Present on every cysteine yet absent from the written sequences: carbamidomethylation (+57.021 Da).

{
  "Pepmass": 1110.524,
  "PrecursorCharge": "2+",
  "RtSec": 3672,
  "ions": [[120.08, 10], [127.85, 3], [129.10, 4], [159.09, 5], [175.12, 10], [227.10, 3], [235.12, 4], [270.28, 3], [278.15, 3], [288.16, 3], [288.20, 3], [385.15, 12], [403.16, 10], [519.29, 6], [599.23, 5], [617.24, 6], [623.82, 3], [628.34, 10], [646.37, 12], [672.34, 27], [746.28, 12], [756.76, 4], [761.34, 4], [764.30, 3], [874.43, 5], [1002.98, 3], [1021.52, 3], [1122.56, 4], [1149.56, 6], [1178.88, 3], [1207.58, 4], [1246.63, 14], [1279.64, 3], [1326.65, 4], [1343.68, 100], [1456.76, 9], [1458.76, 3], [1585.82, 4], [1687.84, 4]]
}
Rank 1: ESWMTELPPEMKDFGLGPR
Probability: 90%
PTMs: none
Calculated monoisotopic mass: 2219.0391 Da
Bond coverage: 7 of 18
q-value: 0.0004
Fragment matches:
175.12: y1
646.37: y6
1246.63: y11
623.82: y11++
1343.68: y12
672.34: y12++
1456.76: y13
1585.82: y14
403.16: b3
764.30: b6
1326.65: y12-NH3
385.15: b3-H2O
617.24: b5-H2O
746.28: b6-H2O
227.10: internal PE
120.08: Imm-F
159.09: Imm-W

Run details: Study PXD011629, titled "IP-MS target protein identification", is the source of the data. The sample: material: SDS-PAGE gel band of immunoprecipitate; treatment: immunoprecipitation with monoclonal antibody; extract: antibody pull-down, in-gel digest. Digestion of the proteins employed trypsin. For these spectra the fragmentation method was HCD.